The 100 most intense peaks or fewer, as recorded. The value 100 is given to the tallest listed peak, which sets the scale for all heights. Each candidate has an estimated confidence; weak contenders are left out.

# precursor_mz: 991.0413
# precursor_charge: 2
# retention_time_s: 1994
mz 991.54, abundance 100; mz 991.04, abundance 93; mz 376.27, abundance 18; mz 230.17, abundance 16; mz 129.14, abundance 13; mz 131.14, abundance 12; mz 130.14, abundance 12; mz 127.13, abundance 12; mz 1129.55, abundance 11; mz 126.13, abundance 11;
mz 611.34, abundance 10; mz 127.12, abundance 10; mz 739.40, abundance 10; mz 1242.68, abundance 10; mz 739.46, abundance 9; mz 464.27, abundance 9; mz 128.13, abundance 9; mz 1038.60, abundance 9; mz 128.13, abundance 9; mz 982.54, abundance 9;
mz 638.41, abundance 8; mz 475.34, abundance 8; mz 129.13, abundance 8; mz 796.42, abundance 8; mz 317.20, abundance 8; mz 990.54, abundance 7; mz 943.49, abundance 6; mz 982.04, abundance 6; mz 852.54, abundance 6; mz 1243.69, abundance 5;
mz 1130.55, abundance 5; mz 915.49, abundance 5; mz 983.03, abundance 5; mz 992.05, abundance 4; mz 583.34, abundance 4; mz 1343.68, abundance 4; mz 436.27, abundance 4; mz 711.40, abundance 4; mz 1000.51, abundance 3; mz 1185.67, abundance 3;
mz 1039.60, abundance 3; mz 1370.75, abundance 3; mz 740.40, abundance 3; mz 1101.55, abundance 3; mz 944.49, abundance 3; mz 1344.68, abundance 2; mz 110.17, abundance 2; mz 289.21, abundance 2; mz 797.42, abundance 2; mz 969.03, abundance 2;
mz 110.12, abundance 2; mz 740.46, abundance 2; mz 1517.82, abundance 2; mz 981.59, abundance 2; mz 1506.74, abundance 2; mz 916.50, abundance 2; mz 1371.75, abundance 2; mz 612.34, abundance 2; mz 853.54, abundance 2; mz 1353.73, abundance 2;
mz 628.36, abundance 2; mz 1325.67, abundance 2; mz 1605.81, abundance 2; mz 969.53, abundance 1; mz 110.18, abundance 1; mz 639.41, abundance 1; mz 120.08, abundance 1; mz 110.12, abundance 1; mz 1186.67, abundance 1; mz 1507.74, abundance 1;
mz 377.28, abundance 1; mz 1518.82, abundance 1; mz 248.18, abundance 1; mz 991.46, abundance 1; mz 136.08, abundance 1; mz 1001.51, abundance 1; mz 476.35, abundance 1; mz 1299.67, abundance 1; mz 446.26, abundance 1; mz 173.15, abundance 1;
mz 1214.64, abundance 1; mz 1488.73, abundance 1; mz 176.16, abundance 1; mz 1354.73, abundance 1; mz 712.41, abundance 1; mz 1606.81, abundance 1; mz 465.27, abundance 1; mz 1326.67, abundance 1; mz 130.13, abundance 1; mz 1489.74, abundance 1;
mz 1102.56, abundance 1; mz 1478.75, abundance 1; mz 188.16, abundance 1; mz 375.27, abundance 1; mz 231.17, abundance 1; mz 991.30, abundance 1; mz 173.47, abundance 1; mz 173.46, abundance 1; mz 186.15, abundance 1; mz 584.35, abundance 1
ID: (tmt)-SFFQGFGEITYVK(tmt)
Reliability: 99%
Other contenders: none found
Modifications: a TMT 6/10/11-plex tag on the N-terminus and a TMT 6/10/11-plex tag on K13; Mass error: -4.1 ppm; Intensity explained: 95%; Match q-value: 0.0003; Protein match: RRM domain-containing protein (CTHT_0055850, G0SC42); Residues: 287-299; Protein's organism: Chaetomium thermophilum; Order taken from the database: none
Ion assignments:
  376.27 y(1)
  475.34 y(2)
  638.41 y(3)
  739.46 y(4)
  852.54 y(5)
  981.59 y(6)
  1038.60 y(7)
  1185.67 y(8)
  1242.68 y(9)
  1370.75 y(10)
  1517.82 y(11)
  317.20 b(1)
  464.27 b(2)
  611.34 b(3)
  739.40 b(4)
  796.42 b(5)
  943.49 b(6)
  1000.51 b(7)
  1129.55 b(8)
  1343.68 b(10)
  1506.74 b(11)
  1605.81 b(12)
  1353.73 y(10)-NH3
  446.26 b(2)-H2O
  1325.67 b(10)-H2O
  1488.73 b(11)-H2O
  289.21 a(1)
  436.27 a(2)
  583.34 a(3)
  711.40 a(4)
  915.49 a(6)
  1101.55 a(8)
  1478.75 a(11)
  982.04 precursor-H2O^2
  982.54 precursor-NH3^2
  991.04 precursor^2
  120.08 imm(F)
  136.08 imm(Y)
  230.17 cleaved tag
  126.13 reporter
  127.12 reporter
  127.13 reporter
  128.13 reporter
  128.13 reporter
  129.13 reporter
  129.14 reporter
  130.13 reporter
  130.14 reporter
  131.14 reporter
  231.17 cleaved tag 13C
  377.28 y(1) 13C
  465.27 b(2) 13C
  476.35 y(2) 13C
  584.35 a(3) 13C
  612.34 b(3) 13C
  639.41 y(3) 13C
  712.41 a(4) 13C
  740.40 b(4) 13C
  740.46 y(4) 13C
  797.42 b(5) 13C
  853.54 y(5) 13C
  916.50 a(6) 13C
  944.49 b(6) 13C
  983.03 precursor-NH3^2 13C
  991.54 precursor^2 13C
  992.05 precursor^2 13C2
  1001.51 b(7) 13C
  1039.60 y(7) 13C
  1102.56 a(8) 13C
  1130.55 b(8) 13C
  1186.67 y(8) 13C
  1243.69 y(9) 13C
  1326.67 b(10)-H2O 13C
  1344.68 b(10) 13C
  1354.73 y(10)-NH3 13C
  1371.75 y(10) 13C
  1489.74 b(11)-H2O 13C
  1507.74 b(11) 13C
  1518.82 y(11) 13C
  1606.81 b(12) 13C

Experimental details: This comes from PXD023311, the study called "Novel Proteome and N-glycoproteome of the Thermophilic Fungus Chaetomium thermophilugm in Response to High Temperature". The sample was taken from Thermochaetoides thermophila. Sample details: strain: CGMCC 3.17990; material: mycelium; medium: CCM medium; time: 3 days growth; temperature: 30, 50 and 55 °C mixed in one TMT set; fraction: 4. Protease for the digest: trypsin. Instrument: Q Exactive Plus; fragmentation: HCD.